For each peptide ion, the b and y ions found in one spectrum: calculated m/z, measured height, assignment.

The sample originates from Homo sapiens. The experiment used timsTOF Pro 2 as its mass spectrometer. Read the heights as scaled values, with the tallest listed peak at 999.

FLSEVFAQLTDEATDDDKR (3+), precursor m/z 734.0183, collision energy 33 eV
[261.16 626] [b2]
[348.19 411] [b3]
[533.27 254] [y4]
[576.30 406] [b5]
[648.29 199] [y5]
[703.82 461] [y12^2]
[723.37 356] [b6]
[739.34 102] [y13^2]
[812.88 500] [y14^2]
[820.38 220] [y7]
[862.41 394] [y15^2]
[949.42 461] [y8]
[970.45 999] [y17^2]
[1026.99 652] [y18^2]
[1064.45 207] [y9]
[1165.50 533] [y10]
[1406.64 267] [y12]

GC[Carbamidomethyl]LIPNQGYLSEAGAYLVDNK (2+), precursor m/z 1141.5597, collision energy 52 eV
[261.16 379] [y2]
[331.14 650] [b3]
[376.18 855] [y3]
[444.23 999] [b4]
[475.25 427] [y4]
[588.34 470] [y5]
[655.32 493] [b6]
[751.40 199] [y6]
[783.38 536] [b7]
[879.46 596] [y8]
[950.49 770] [y9]
[1079.54 54] [y10]
[1279.65 518] [y12]

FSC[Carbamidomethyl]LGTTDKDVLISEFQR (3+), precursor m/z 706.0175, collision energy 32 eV
[395.14 299] [b3]
[450.25 485] [y3]
[508.22 722] [b4]
[563.25 999] [b10^2]
[565.24 401] [b5]
[666.32 863] [y5]
[776.40 429] [y13^2]
[779.40 277] [y6]
[804.92 401] [y14^2]
[861.46 559] [y15^2]
[892.49 677] [y7]
[907.44 220] [b16^2]
[941.47 536] [y16^2]
[971.47 734] [b17^2]
[1106.58 677] [y9]
[1125.49 632] [b10]
[1337.64 327] [b12]
[1450.75 350] [y12]

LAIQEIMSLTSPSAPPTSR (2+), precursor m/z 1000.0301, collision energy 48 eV
[426.27 554] [b4]
[460.25 450] [y4]
[555.31 999] [b5]
[557.30 741] [y5]
[628.34 525] [y6]
[668.40 525] [b6]
[715.37 295] [y7]
[799.44 497] [b7]
[812.43 581] [y8]
[886.47 295] [b8]
[899.46 868] [y9]
[999.55 835] [b9]
[1000.51 600] [y10]
[1100.60 328] [b10]
[1113.59 272] [y11]
[1200.62 516] [y12]
[1284.69 253] [b12]
[1331.66 474] [y13]
[1444.75 361] [y14]
[1573.79 291] [y15]

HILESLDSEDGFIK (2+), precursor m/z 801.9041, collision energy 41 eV
[493.28 945] [b4]
[795.39 533] [y7]
[895.45 344] [b8]
[1110.53 540] [y10]
[1196.54 162] [b11]
[1239.57 999] [y11]
[1343.61 331] [b12]
[1352.66 486] [y12]

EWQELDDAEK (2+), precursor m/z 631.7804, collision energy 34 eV
[276.16 451] [y2]
[347.19 326] [y3]
[462.22 255] [y4]
[577.25 719] [y5]
[686.31 372] [b5]
[690.33 849] [y6]
[801.34 380] [b6]
[819.37 999] [y7]
[947.43 895] [y8]
[987.41 309] [b8]

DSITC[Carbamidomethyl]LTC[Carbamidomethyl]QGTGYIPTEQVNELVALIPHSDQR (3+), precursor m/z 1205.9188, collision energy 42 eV
[417.20 401] [b4]
[518.78 465] [y9^2]
[577.23 490] [b5]
[689.38 209] [y12^2]
[690.31 349] [b6]
[739.35 505] [y6]
[746.40 421] [y13^2]
[791.36 449] [b7]
[852.43 457] [y7]
[859.96 498] [y15^2]
[951.39 104] [b8]
[965.52 309] [y8]
[1023.53 999] [y18^2]
[1036.55 237] [y9]
[1079.45 441] [b9]
[1080.08 505] [y19^2]
[1136.47 345] [b10]
[1190.12 333] [y21^2]
[1240.64 205] [y22^2]
[1269.15 293] [y23^2]
[1294.54 197] [b12]
[1333.18 429] [y24^2]
[1377.75 229] [y12]
[1457.60 40] [b13]
[1570.69 445] [b14]